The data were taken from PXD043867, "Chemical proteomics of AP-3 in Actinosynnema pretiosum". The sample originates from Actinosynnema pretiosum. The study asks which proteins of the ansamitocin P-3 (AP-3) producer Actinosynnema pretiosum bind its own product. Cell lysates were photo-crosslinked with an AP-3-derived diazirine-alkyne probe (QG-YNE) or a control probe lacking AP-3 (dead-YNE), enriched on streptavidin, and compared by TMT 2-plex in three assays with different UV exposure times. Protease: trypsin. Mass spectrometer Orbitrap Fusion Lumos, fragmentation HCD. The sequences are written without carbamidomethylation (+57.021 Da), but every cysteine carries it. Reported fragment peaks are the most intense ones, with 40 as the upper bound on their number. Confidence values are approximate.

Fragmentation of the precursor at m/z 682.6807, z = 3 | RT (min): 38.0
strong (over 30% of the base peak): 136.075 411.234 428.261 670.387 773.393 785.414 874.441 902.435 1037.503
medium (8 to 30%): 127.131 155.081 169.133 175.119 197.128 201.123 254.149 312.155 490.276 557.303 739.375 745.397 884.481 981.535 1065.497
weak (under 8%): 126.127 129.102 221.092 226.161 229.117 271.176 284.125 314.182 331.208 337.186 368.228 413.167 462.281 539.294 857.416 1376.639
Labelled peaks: y1 +R at 175.119, y3 +GV at 331.208, y4 +P at 428.261, y5 +E at 557.303, y6 +L at 670.387, y7 +D at 785.414, y8 +V at 884.481, y9 +P at 981.535, b2 +YG at 221.092, b4 +LR at 490.276, b7 +PGE at 773.393, b8 +E at 902.435, b9 +Y at 1065.497, b12 +PVD at 1376.639, y3-NH3 at 314.182, y4-NH3 at 411.234, y5-H2O at 539.294, a4 at 462.281, a7 at 745.397, a8 at 874.441, a9 at 1037.503, internal-PG at 155.081, internal-PV-CO at 169.133, internal-PV at 197.128, internal-DL-CO at 201.123, internal-DL at 229.117, internal-PGV at 254.149, internal-PGE at 284.125, internal-PVD at 312.155, internal-PGEE at 413.167, immonium Y at 136.075
Possible peptides:
#1 YGLRPGEEYPVDLEPGVR, probability 99%
Modified residues: none
Mass error: -0.7 ppm
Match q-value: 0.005
Measured neutral mass: 2045.020 Da
Specificity: one end was not made by the enzyme